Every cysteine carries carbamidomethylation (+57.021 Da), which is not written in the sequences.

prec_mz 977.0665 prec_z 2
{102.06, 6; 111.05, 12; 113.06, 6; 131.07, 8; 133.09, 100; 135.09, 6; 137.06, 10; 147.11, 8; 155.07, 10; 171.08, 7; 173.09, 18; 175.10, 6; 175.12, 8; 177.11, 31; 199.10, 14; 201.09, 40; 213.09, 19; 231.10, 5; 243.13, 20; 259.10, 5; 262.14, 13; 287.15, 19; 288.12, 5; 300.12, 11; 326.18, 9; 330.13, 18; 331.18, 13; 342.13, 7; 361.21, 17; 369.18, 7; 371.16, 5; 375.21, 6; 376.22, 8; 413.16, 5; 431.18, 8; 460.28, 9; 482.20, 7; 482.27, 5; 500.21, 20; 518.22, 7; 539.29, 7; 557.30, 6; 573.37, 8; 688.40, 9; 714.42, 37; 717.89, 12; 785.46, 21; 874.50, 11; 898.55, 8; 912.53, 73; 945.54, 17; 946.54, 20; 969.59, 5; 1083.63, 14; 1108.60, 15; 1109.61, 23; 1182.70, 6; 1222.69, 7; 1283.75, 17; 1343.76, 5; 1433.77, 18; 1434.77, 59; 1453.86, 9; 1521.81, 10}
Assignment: EVASLGITVNAIAPGAIQTK
Match probability: 98%
Mods: none | Matched intensity: 17% | Cleavages seen: 10 of 19 | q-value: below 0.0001 | Precursor neutral mass: 1952.118 Da
Fragment matches: {"102.06": "a(1)+", "147.11": "y(1)+", "369.18": "b(4)-H2O+", "482.27": "b(5)-H2O+", "539.29": "b(6)-H2O+", "557.30": "b(6)+", "714.42": "y(7)+", "785.46": "y(8)+", "898.55": "y(9)+", "969.59": "y(10)+", "1083.63": "y(11)+", "1182.70": "y(12)+", "1222.69": "b(13)-NH3+", "1283.75": "y(13)+", "1453.86": "y(15)+"}
Probably mixed in: AEETSPDLYASVDLVVDK (2+), giving b(2)+ 201.09, y(2)+ 262.14, b(3)+ 330.13, y(3)+ 361.21, b(4)+ 431.18, y(4)+ 460.28, b(5)+ 518.22, y(5)+ 573.37, y(6)+ 688.40, y(8)+ 874.50, y(9)+ 945.54, y(10)+ 1108.60, y(13)+ 1433.77

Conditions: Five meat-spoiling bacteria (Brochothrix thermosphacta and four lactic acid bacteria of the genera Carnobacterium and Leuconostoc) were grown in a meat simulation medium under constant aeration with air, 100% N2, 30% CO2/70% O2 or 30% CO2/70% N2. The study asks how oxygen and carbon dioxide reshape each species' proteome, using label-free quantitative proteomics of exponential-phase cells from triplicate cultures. Sample details: material: bacterial cells; medium: meat simulation medium; time: exponential growth phase. The proteins were cleaved with trypsin. The mass spectrometer used was Q Exactive HF-X, with HCD as the fragmentation method.